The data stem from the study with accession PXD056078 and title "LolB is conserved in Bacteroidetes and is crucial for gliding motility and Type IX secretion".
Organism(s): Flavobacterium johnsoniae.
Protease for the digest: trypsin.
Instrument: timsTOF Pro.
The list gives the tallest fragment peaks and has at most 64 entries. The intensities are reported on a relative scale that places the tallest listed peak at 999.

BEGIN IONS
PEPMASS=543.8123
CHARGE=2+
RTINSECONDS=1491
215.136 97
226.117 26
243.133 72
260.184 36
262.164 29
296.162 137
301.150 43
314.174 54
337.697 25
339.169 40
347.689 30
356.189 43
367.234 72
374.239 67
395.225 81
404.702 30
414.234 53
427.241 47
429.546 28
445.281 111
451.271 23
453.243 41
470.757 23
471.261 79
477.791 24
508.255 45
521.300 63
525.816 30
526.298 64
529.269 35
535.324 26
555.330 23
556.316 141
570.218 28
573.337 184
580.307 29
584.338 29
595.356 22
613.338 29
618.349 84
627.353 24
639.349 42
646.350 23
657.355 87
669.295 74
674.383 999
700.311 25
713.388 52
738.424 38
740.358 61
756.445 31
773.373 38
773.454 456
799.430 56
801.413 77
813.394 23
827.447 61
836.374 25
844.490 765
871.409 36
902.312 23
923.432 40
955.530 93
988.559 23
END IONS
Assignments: 374.239 y3+ +INK, 445.281 y4+ +A, 573.337 y5+ +Q, 674.383 y6+ +T, 337.697 y6++, 773.454 y7+ +V, 844.490 y8+ +A, 243.133 b2+ +EI, 314.174 b3+ +A, 713.388 b7+, 556.316 y5-NH3+, 657.355 y6-NH3+, 827.447 y8-NH3+, 414.234 y8-NH3++, 296.162 b3-H2O+, 395.225 b4-H2O+, 215.136 a2+, 301.150 TQA internal
Best match: EIAVTQAINK (0.99)
PTMs: none; Theoretical neutral mass: 1085.6081 Da; Matched intensity: 66%; Organism: Flavobacterium johnsoniae; Termini: one end was not made by the enzyme; Residues the ladder does not order: E1-I2, I8-K10